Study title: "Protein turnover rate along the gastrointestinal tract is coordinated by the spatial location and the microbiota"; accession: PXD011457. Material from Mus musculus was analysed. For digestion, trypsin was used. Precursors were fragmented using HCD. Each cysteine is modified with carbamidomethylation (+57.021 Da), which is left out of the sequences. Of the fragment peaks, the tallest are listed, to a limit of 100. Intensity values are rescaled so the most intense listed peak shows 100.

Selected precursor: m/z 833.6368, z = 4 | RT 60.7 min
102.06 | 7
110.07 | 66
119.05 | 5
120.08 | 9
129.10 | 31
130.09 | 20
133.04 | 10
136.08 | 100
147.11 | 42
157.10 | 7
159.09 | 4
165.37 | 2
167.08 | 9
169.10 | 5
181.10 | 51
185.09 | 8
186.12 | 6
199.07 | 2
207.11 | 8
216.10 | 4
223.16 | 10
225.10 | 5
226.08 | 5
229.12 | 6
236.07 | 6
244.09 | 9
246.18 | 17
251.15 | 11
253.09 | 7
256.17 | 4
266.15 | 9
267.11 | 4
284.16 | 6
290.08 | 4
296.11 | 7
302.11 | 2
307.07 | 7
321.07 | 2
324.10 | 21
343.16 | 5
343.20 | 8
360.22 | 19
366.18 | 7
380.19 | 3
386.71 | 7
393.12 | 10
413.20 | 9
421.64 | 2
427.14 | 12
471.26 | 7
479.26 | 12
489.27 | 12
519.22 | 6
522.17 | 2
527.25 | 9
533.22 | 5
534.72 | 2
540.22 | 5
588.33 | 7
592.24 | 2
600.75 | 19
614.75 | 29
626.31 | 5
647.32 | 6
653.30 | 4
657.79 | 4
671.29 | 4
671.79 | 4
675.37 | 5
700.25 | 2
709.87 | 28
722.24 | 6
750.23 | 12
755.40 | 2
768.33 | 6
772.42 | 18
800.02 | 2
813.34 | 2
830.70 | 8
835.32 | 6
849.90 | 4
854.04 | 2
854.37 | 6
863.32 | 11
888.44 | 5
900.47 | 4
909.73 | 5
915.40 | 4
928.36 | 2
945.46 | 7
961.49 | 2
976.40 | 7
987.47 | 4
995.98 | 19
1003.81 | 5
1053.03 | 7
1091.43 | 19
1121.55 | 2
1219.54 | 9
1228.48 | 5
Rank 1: YCCEHLLDHITNNQDFRGSAGAPSVENVK (confident)
Modifications: only the fixed ones
Elemental formula: C140H215N43O48S2
Theoretical neutral mass: 3330.5146 Da
Share of listed intensity explained: 77%
Bond coverage: 18 of 28
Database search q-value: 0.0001
Source protein: Protein phosphatase 1A (Ppm1a, P49443)
Organism: Mus musculus
Measured neutral mass: 3330.518 Da
Stretches of unproven order: Y1-C2, C3-H5, N13-D15, F16-A20, G21-A22
Peak identities: y1 +K (147.11), y2 +V (246.18), y3 +N (360.22), y4 +E (489.27), y5 +V (588.33), y6 +S (675.37), y7 +P (772.42), y7(2+) (386.71), y9 +GA (900.47), y14(2+) (709.87), y17(2+) +NQD (888.44), y18(2+) +N (945.46), y19(2+) +T (995.98), b2 +YC (324.10), b5 +CEH (750.23), b6 +L (863.32), b7 +L (976.40), b8 +D (1091.43), b9 +H (1228.48), b9(2+) (614.75), b10(2+) +I (671.29), b22(3+) (854.04), b24(3+) +PS (915.40), y1-H2O (129.10), y1-NH3 (130.09), y3-NH3 (343.20), y4-H2O (471.26), y7-NH3 (755.40), y19-NH3(2+) (987.47), a2 (296.11), a5 (722.24), a6 (835.32), internal PS-CO (157.10), internal PS-H2O (167.08), internal AP (169.10), internal PS (185.09), internal TN (216.10), internal HL-CO (223.16), internal DH-CO (225.10), internal LD (229.12), internal QD (244.09), internal HL (251.15), internal DH (253.09), internal PSV-H2O (266.15), internal EH (267.11), internal PSV (284.16), internal CE (290.08), internal CC (321.07), internal VEN (343.16), internal LDH (366.18), internal EHL (380.19), internal PSVE (413.20), internal CEH (427.14), internal HLLD (479.26), internal PSVEN (527.25), internal CEHL (540.22), internal PSVENV (626.31), immonium E (102.06), immonium H (110.07), immonium F (120.08), immonium C(cam) (133.04), immonium Y (136.08), b10(2+) M+1 (671.79), b22(3+) M+1 (854.37)